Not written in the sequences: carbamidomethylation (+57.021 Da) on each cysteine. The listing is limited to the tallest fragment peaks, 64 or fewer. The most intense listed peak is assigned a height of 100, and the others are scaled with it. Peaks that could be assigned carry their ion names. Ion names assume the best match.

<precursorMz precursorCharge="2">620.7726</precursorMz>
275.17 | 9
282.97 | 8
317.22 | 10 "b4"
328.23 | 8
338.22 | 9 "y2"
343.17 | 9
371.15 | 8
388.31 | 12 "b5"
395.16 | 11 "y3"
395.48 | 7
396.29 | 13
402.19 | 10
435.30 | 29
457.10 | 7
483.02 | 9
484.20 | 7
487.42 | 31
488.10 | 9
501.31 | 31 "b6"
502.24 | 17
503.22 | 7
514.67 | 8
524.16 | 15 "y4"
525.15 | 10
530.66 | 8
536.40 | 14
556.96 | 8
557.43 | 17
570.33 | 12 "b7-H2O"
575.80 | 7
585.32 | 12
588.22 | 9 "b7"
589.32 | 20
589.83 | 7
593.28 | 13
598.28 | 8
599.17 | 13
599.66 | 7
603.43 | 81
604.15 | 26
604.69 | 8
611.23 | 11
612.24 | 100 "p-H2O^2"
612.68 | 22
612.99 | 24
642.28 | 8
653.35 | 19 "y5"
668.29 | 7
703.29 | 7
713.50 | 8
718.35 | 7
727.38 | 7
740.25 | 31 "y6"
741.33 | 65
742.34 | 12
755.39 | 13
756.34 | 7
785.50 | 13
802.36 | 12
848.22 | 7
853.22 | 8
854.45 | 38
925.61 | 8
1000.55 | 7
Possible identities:
- GGDSALSEEGYR (prob. 99%)
Modifications: none; Molecular formula: C50H77N15O22; Explained intensity: 26%; Cleavages seen: 7 of 11; Protein: 6-phosphofructo-2-kinase domain-containing protein (AB1Y20_000271, A0AB34K7N1); Organism: Prymnesium parvum; Order not shown by the fragments: G1-S4, Y11-R12

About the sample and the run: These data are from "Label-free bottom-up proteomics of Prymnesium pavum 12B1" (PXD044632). Derived from Prymnesium parvum. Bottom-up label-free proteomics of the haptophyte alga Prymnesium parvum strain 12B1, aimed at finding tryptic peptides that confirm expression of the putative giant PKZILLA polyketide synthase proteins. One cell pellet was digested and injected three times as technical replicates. Recorded for this sample: strain: 12B1; material: lyophilized cell pellet; extract: tryptic peptides (urea/SDS lysate). The digestion used trypsin. Run on Orbitrap Fusion, fragmented with CID. Low-resolution MS/MS; allow 0.5 m/z on fragment masses.